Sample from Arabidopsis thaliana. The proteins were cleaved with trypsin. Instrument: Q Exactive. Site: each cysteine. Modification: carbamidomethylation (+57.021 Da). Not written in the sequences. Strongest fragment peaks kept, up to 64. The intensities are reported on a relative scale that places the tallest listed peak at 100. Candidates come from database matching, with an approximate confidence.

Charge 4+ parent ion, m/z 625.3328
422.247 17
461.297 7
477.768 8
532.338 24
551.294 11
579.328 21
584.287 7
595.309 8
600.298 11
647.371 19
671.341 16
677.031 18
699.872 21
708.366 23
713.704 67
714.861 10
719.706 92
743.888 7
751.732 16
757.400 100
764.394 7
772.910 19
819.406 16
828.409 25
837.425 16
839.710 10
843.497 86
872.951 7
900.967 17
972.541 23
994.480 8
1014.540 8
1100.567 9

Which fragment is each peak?
532.338: y5; 647.371: y6 +D; 843.497: y8 +PV; 422.247: y8^2; 972.541: y9 +E; 579.328: y11^2 +GK; 708.366: y13^2 +EE; 900.967: y16^2 +KQE; 1014.540: y18^2 +NL; 719.706: y19^3 +E; 757.400: y20^3 +I; 477.768: b8^2; 671.341: b11^2 +EEE; 828.409: b14^2 +GKE; 699.872: y13-NH3^2; 764.394: y14-NH3^2; 819.406: b14-H2O^2

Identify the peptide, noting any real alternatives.
EVIENLKQEEEGKEPVDASVKK
Probability: 0.99
Could also be: none in contention